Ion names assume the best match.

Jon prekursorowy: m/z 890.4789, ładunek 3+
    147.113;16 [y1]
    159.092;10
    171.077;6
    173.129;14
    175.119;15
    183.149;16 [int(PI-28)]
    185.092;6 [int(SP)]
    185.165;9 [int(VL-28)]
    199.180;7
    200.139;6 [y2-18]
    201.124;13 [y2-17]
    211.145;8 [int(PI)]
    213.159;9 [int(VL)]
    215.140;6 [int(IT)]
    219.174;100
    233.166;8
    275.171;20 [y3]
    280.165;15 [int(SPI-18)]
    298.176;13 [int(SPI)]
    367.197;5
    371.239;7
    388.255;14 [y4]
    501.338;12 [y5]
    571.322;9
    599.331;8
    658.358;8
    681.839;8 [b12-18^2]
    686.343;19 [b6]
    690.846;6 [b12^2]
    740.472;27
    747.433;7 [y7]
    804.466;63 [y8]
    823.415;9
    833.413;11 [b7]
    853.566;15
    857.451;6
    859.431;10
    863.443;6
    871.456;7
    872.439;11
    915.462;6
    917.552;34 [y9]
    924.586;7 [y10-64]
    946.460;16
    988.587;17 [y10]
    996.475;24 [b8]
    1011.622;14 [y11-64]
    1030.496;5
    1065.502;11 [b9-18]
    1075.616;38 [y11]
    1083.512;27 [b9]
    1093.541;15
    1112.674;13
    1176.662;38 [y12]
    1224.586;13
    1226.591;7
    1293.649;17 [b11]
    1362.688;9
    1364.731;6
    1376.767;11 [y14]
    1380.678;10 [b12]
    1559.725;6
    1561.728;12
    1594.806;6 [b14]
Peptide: SKENNIFYSPISITSALGM[Oxidation]VLLGAK
ID confidence: 0.99
Modifications: oxidation on M19
Calculated mass: 2668.4146 Da
Error: +0.1 ppm
Bonds covered: 16 of 24

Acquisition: The sample was taken from Homo sapiens. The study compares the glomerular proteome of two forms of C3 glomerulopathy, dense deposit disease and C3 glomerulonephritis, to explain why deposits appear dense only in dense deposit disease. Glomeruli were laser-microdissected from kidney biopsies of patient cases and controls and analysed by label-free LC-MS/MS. Recorded for this sample: material: laser-microdissected glomeruli (FFPE kidney biopsy); clinical group: dense deposit disease. Proteolytic enzyme: trypsin.